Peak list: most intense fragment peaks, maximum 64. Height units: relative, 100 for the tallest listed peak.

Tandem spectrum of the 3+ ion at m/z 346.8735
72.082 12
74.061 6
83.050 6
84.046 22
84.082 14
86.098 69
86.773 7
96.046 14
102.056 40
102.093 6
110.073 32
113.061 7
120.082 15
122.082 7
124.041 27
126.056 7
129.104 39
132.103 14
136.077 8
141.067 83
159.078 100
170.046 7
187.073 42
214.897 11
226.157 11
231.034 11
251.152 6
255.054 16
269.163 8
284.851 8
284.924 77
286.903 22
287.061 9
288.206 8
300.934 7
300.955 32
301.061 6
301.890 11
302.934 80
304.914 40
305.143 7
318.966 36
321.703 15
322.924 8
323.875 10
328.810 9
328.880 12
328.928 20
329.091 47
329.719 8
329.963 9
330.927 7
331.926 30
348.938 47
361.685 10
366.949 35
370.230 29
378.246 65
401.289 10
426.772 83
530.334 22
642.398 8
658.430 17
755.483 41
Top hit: GEPPKEIRL
Conf.: confident
Chemical formula: C46H79N13O14; Theoretical neutral mass: 1037.5869 Da; Error: +11.3 ppm; Neutral mass: 1037.599 Da
Fragment ions:
| m/z | ion |
|---|---|
| 84.046 | Imm-E-H2O |
| 84.082 | Imm-K-NH3 |
| 86.098 | Imm-L/I |
| 102.056 | Imm-E |
| 132.103 | y1 |
| 159.078 | a2 |
| 187.073 | b2 |
| 284.851 | y7^3+ |
| 288.206 | y2 |
| 329.719 | y5^2+ |
| 378.246 | y6^2+ |
| 401.289 | y3 |
| 426.772 | y7^2+ |
| 530.334 | y4 |
| 658.430 | y5 |
| 755.483 | y6 |

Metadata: The sample derives from Homo sapiens. Conditions of this sample: strain: HAP1; material: cultured cells; extract: HLA class I immunopeptides (W6/32 immunoprecipitation). The analysis was done without digesting the sample with a protease. The spectra come from Q Exactive HF, and fragmentation was by HCD.